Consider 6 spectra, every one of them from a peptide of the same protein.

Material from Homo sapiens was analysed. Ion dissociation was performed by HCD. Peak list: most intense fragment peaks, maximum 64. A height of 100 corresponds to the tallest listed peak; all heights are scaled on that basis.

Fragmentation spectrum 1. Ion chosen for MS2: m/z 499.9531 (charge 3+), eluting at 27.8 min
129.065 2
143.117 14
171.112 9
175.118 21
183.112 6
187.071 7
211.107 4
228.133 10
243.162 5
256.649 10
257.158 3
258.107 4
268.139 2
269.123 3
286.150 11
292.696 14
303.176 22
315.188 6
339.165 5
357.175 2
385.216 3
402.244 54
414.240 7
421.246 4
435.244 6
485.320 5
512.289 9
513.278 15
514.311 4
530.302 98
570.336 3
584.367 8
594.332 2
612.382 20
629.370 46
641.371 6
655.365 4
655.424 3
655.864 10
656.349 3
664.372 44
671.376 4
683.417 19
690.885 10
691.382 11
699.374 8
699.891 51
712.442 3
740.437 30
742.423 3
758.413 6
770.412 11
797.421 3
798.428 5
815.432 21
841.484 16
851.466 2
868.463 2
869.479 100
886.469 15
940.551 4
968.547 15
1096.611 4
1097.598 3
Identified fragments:
129.065	int. AG
143.117	a1
171.112	b1
175.118	y1
187.071	int. GE
228.133	int. VQ
257.158	b4^2
258.107	int. AGE
286.150	y2-17
303.176	y2
315.188	y5^2
339.165	int. EVQ-18
357.175	int. EVQ
385.216	y3-17
402.244	y3
414.240	b3
435.244	b8^2
512.289	y4-18
513.278	y4-17
530.302	y4
612.382	b5
629.370	y5
655.365	y12-18^2
655.424	a6
655.864	y12-17^2
664.372	y12^2
683.417	b6
712.442	a7
740.437	b7
758.413	y6
797.421	y7-18
815.432	y7
841.484	a8
851.466	b8-18
868.463	y8-18
869.479	b8
886.469	y8
940.551	a9
968.547	b9
1096.611	b10
Suggested sequence: (ac)-KSRVVAGEVQVQR (99%)

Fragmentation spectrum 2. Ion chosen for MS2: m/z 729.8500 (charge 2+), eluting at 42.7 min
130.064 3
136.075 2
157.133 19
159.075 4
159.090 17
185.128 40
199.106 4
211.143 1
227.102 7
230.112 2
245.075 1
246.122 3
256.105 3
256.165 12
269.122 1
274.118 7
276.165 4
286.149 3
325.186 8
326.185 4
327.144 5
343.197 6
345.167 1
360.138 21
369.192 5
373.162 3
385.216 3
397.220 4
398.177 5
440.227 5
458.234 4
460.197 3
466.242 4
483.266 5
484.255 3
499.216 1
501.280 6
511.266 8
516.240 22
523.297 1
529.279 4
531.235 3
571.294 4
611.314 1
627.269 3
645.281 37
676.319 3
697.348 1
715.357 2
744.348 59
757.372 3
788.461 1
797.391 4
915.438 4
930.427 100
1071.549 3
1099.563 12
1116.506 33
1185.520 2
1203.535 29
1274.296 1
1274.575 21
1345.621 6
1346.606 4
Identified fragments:
157.133	a2
159.075	int. AS
159.090	Imm-W
185.128	b2
199.106	int. PE-28
227.102	int. PE
230.112	int. AAS
245.075	y2-18
246.122	int. SW-28
256.105	int. SW-18
256.165	b3
274.118	int. SW
286.149	int. ER
325.186	b4-18
343.197	b4
345.167	int. WW-28
360.138	y3
373.162	int. WW
385.216	int. VER
460.197	int. SWW
499.216	y4-17
501.280	a5
511.266	b5-18
516.240	y4
529.279	b5
531.235	int. ASWW
571.294	int. WVER
627.269	y5-18
645.281	y5
697.348	b6-18
715.357	b6
744.348	y6
930.427	y7
1099.563	b9
1116.506	y8
1185.520	y9-18
1203.535	y9
1274.575	y10
1345.621	y11
Suggested sequence: LAASWWVERPED (99%)

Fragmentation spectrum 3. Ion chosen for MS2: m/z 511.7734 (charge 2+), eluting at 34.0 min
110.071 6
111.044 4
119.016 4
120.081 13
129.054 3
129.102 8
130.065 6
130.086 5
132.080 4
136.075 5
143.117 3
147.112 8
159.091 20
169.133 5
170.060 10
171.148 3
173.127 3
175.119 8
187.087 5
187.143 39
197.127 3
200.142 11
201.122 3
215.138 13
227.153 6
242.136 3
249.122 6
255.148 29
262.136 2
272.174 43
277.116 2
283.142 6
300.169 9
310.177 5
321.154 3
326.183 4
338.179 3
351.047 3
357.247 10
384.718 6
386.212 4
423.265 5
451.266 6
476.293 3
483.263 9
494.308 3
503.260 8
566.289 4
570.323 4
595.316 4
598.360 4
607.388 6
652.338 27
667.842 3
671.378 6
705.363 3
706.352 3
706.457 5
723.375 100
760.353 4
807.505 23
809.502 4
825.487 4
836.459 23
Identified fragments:
136.075	Imm-Y
159.091	Imm-W
173.127	int. TV-28
175.119	y1
201.122	int. TV
272.174	a2
300.169	b2
321.154	y2-17
338.179	y2
503.260	prec-17^2
595.316	y5
652.338	y6
705.363	y7-18
706.352	y7-17
723.375	y7
836.459	y8
Suggested sequence: WLAGGTVYR (99%)

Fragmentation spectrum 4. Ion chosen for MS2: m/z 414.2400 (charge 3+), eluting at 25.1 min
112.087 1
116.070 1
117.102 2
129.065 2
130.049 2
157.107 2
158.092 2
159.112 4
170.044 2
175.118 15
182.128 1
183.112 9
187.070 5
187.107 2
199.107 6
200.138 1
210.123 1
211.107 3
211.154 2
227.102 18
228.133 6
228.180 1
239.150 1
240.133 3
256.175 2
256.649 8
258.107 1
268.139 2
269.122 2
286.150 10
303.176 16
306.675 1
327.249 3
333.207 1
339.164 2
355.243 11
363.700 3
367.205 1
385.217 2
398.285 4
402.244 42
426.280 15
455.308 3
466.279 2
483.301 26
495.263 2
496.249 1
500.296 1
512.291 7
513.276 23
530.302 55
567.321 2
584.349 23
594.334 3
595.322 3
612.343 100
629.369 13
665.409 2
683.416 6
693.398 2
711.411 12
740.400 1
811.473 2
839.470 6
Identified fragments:
112.087	Imm-R-17
129.065	int. AG
157.107	y1-18
158.092	y1-17
175.118	y1
187.070	int. GE
200.138	int. VQ-28
228.133	int. VQ
228.180	a2
239.150	b2-17
256.175	b2
258.107	int. AGE
286.150	y2-17
303.176	y2
306.675	b6^2
327.249	a3
355.243	b3
385.217	y3-17
398.285	a4
402.244	y3
426.280	b4
455.308	a5
466.279	b5-17
483.301	b5
512.291	y4-18
513.276	y4-17
530.302	y4
584.349	a6
594.334	b6-18
595.322	b6-17
612.343	b6
629.369	y5
683.416	a7
693.398	b7-18
711.411	b7
740.400	y6-18
811.473	a8
839.470	b8
Suggested sequence: RVVAGEVQVQR (99%)

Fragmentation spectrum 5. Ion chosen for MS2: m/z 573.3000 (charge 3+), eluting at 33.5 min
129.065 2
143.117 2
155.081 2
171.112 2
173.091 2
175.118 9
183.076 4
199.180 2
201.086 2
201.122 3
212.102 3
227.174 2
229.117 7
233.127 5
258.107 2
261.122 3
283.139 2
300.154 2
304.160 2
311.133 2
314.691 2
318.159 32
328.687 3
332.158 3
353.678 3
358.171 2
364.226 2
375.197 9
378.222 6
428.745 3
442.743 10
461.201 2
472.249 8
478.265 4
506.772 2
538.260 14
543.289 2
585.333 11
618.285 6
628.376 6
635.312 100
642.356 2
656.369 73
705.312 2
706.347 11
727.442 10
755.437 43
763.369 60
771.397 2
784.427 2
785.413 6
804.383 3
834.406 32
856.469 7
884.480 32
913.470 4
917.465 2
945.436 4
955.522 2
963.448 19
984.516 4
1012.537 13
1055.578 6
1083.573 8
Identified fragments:
129.065	int. AG
143.117	int. AV-28
171.112	int. AV
173.091	int. EA-28
175.118	y1
183.076	int. EA-18
201.086	int. EA
201.122	int. DL-28
229.117	int. DL
258.107	int. EAG
261.122	y4-17^2
300.154	int. DLA
304.160	y2
318.159	y5^2
328.687	b6^2
332.158	int. APY
353.678	y6^2
358.171	y3-17
375.197	y3
378.222	b7^2
442.743	b8^2
461.201	int. PYAE
472.249	b4
478.265	b9^2
506.772	b10^2
538.260	y4
585.333	b5
618.285	y5-17
628.376	a6
635.312	y5
656.369	b6
706.347	y6
727.442	a7
755.437	b7
763.369	y7
834.406	y8
884.480	b8
945.436	y9-18
955.522	b9
963.448	y9
1012.537	b10
1055.578	a11
1083.573	b11
Suggested sequence: IRSDLAVEAGAPYAER (99%)

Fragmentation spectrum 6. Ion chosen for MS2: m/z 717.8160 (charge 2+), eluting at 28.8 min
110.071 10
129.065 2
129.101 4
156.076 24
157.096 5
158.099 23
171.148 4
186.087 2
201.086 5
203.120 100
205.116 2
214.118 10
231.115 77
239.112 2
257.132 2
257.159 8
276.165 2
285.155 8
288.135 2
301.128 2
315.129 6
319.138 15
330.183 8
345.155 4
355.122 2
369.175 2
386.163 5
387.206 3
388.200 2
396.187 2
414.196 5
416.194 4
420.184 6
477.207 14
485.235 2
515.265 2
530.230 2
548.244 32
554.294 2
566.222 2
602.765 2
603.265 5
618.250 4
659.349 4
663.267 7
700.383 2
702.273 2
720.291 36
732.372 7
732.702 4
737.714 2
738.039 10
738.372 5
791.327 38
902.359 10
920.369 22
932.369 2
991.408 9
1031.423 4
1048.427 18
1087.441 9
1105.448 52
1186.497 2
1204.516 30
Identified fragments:
110.071	Imm-H
129.065	int. GA
129.101	int. VG-28
156.076	y1
157.096	int. VG
186.087	int. GGA
201.086	int. AQ(deam)
203.120	a2
214.118	int. VGG
231.115	b2
285.155	int. VGGA
301.128	y2-18
315.129	int. GGAQ(deam)
319.138	y2
330.183	b3
387.206	b4
420.184	y3
477.207	y4
515.265	b6
530.230	y5-18
548.244	y5
602.765	y13^2
663.267	y6
702.273	y7-18
720.291	y7
791.327	y8
902.359	y9-18
920.369	y9
991.408	y10
1048.427	y11
1087.441	y12-18
1105.448	y12
1186.497	y13-18
1204.516	y13
Suggested sequence: MVVGGAQ(deam)AGDAGTYH (99%)

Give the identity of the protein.
Immunoglobulin superfamily member 8 (IGSF8, Q969P0).

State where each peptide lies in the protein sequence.
KSRVVAGEVQVQR (92-104), RVVAGEVQVQR (94-104), IRSDLAVEAGAPYAER (222-237), MVVGGAQAGDAGTYH (255-269), WLAGGTVYR (446-454), LAASWWVERPED (475-486).

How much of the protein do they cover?
11% coverage, from 65 of 613 residues.